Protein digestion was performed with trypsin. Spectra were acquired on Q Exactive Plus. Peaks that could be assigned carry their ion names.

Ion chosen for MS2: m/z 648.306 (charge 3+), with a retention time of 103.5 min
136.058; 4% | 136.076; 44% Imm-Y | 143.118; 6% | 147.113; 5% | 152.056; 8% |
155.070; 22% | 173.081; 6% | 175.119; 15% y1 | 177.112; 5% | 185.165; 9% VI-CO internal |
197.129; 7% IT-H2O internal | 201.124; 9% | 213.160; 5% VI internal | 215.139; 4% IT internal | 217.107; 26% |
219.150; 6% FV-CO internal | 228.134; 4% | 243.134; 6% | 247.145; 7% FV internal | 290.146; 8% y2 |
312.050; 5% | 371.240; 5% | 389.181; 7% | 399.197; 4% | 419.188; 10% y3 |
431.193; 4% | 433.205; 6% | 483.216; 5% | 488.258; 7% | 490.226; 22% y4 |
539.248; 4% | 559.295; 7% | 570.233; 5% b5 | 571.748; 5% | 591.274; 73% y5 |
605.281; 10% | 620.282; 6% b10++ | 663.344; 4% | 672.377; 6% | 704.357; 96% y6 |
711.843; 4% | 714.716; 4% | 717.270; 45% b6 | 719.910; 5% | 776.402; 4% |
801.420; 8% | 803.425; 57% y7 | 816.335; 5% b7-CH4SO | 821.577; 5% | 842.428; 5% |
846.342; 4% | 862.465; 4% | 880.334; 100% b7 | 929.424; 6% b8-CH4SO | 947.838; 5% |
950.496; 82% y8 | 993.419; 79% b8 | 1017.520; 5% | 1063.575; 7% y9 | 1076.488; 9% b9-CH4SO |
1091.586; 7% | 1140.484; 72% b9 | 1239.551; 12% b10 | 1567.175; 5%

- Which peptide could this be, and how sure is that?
  1. M(ox)HGDLM(ox)YLFVITAEDR	0.98

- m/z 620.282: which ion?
  For m/z 620.282, the assignment is b10++: the first 10 residues (MHGDLMYLFV), charge 2+.

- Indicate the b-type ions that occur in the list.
  b5, b6, b7, b8, b9 and b10.